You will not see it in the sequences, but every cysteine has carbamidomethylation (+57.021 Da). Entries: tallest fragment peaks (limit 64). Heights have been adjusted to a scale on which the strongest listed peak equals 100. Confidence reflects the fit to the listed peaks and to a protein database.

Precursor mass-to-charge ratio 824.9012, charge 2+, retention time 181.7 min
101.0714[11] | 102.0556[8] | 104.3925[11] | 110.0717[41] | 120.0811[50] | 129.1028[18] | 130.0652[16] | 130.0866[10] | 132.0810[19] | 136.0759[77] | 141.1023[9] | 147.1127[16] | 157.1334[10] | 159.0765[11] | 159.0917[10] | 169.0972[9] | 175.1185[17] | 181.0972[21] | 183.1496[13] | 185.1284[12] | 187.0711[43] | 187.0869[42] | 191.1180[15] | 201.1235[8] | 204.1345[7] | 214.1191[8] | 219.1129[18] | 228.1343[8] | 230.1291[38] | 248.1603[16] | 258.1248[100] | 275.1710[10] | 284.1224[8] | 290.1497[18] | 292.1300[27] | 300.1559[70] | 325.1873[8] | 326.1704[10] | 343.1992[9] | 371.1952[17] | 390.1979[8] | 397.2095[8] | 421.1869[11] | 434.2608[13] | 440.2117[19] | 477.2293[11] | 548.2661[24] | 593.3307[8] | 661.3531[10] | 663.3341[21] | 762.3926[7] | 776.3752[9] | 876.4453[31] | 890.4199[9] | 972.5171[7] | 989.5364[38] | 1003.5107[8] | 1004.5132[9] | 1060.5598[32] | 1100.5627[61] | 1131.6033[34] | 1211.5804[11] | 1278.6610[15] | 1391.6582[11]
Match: AWYQPLNDIASDAGK [0.99]
Modifications: none
Precursor mass error: -0.9 ppm
Intensity explained: 39%
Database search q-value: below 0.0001
Species: Bordetella bronchiseptica
Precursor neutral mass: 1647.788 Da
Assigned peaks: 101.0714 [imm(Q)] | 129.1028 [y1-H2O] | 130.0866 [y1-NH3] | 136.0759 [imm(Y)] | 147.1127 [y1] | 159.0917 [imm(W)] | 204.1345 [y2] | 230.1291 [a2] | 258.1248 [b2] | 275.1710 [y3] | 325.1873 [internal-PLN] | 390.1979 [y4] | 421.1869 [b3] | 440.2117 [internal-PLND] | 477.2293 [y5] | 548.2661 [y6] | 661.3531 [y7] | 776.3752 [y8] | 890.4199 [y9] | 1003.5107 [y10] | 1004.5132 [y10 iso1] | 1100.5627 [y11] | 1211.5804 [y12-NH3]
Probable second peptide in the scan: GELAFAAINVNDSVTK [z=2] - 187.0711 [b2] | 248.1603 [y2] | 300.1559 [b3] | 371.1952 [b4] | 434.2608 [y4] | 663.3341 [y6] | 876.4453 [y8] | 1060.5598 [y10] | 1131.6033 [y11] | 1278.6610 [y12]

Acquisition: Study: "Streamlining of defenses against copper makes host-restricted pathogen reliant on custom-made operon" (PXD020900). The sample was prepared from Bordetella bronchiseptica. Sample conditions: material: cells; medium: Stainer-Scholte medium. Digestion: trypsin. Instrument used: Q Exactive.